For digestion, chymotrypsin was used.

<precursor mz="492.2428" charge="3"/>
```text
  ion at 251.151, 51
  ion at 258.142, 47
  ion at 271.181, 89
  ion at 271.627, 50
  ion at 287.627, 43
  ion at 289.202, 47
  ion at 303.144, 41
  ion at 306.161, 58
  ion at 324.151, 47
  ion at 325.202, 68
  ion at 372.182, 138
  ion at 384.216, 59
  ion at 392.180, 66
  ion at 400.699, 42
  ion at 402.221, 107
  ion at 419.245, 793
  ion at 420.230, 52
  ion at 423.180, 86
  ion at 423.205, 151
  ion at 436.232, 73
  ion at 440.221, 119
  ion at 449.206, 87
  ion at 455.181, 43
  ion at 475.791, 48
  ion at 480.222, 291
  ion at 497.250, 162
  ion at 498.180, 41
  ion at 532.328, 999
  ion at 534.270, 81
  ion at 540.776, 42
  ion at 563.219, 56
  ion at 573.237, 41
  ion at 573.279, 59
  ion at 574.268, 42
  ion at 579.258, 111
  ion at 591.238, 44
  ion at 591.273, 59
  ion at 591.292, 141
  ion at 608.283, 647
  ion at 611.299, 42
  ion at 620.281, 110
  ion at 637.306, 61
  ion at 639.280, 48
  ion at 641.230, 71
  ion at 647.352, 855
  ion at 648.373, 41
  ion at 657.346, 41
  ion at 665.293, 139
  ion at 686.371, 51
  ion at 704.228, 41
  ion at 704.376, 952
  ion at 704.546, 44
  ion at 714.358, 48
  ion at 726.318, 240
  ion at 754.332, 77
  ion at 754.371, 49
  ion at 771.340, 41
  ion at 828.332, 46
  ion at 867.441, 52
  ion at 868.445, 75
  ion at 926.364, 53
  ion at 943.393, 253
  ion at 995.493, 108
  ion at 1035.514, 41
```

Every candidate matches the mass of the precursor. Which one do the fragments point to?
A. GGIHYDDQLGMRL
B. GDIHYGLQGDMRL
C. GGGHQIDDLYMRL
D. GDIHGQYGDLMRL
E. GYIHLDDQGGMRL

GDIHGQYGDLMRL, choice D. Tally of matched b and y ions: 1 for A, 4 for B, 2 for C, 11 for D and 1 for E.

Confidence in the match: 0.99
Identified fragments: 532.328 (y4) | 704.376 (y6) | 647.352 (y5) | 419.245 (y3) | 608.283 (b6) | 480.222 (b5) | 943.393 (b9) | 423.205 (b4) | 995.493 (y8) | 402.221 (y3-NH3) | 271.181 (y2-NH3) | 449.206 (int. YGDL) | 436.232 (int. IHGQ) | 926.364 (b9-NH3) | 867.441 (y7) | 251.151 (int. IH) | 686.371 (y6-H2O) | 258.142 (a3) | 771.340 (b7)